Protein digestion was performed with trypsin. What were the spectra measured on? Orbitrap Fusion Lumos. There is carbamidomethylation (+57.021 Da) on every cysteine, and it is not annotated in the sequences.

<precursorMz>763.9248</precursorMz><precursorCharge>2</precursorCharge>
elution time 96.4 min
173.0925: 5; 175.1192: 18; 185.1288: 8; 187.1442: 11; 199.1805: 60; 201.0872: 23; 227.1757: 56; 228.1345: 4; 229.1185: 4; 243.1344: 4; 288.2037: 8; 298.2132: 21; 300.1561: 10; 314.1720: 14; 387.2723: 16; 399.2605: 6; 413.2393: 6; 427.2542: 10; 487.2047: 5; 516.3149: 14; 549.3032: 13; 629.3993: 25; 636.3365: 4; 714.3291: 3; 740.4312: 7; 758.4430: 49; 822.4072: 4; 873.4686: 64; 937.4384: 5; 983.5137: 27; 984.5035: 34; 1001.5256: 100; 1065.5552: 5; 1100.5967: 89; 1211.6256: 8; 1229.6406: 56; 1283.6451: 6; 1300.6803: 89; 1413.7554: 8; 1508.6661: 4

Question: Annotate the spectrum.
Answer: 1001.53 y8; 1100.60 y9; 1300.68 y11; 873.47 y7; 199.18 a2; 227.18 b2; 1229.64 y10; 758.44 y6; 984.50 y8-17; 983.51 y8-18; 629.40 y5; 201.09 int(AE); 298.21 b3; 175.12 y1; 387.27 y3; 516.31 y4; 314.17 int(LAE); 427.25 b4; 300.16 int(AEV); 1413.76 y12; 288.20 y2; 1211.63 y10-18; 185.13 int(LA); 740.43 y6-18; 399.26 a4; 413.24 int(LAEV); 1283.65 y11-17; 173.09 int(AE-28); 487.20 int(DELE); 228.13 int(VQ); 229.12 int(EV); 243.13 int(EL)

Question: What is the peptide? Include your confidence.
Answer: LLAEVQDELEVLR - 0.99

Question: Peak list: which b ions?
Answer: b2, b3 and b4.

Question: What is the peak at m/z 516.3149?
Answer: The ion y4 gives the peak at m/z 516.3149; it corresponds to the last 4 residues (EVLR), charge 1+.

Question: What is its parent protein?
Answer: Uncharacterized protein (g.37655, A0A1B6G1E9, Cuerna arida), residues 35 to 47; number of other genes with the same peptide: 2.

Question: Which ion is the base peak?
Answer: Identity of m/z 1001.5256: y8 - the last 8 residues (QDELEVLR), charge 1+.